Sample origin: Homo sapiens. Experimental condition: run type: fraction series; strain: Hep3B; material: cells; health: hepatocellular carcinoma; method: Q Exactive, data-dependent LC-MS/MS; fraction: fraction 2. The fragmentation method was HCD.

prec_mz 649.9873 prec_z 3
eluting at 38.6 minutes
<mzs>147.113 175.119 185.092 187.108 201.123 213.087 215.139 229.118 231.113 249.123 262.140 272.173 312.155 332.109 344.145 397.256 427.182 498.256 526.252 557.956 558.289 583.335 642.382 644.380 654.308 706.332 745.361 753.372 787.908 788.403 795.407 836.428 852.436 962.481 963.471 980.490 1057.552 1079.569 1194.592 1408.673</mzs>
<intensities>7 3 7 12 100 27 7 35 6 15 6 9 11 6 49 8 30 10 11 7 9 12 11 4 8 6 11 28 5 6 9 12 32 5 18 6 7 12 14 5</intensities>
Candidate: DIDVPDVN[+0.9840]VQGPDWHLK
Conf.: 99%
Other contenders: -
Theoretical neutral mass: 1946.9374 Da; Precursor mass error: +1.4 ppm; Precursor neutral mass: 1946.940 Da; Stretches of unproven order: D1-I2, D6-V7, P12-D13, H15-L16
Explained peaks:
| m/z | ion |
|---|---|
| 147.113 | y1 |
| 185.092 | internal PD-CO |
| 201.123 | a2 |
| 213.087 | internal PD |
| 229.118 | b2 |
| 312.155 | internal DVP |
| 344.145 | b3 |
| 397.256 | y3 |
| 427.182 | internal DVPD |
| 526.252 | internal PDVN[+0.9840]V |
| 583.335 | y4 |
| 654.308 | internal PDVN[+0.9840]VQ |
| 753.372 | y13 2+ |
| 795.407 | y6 |
| 852.436 | y7 |
| 962.481 | y8-H2O |
| 963.471 | y8-NH3 |
| 980.490 | y8 |
| 1079.569 | y9 |
| 1194.592 | y10 |
| 1408.673 | y12 |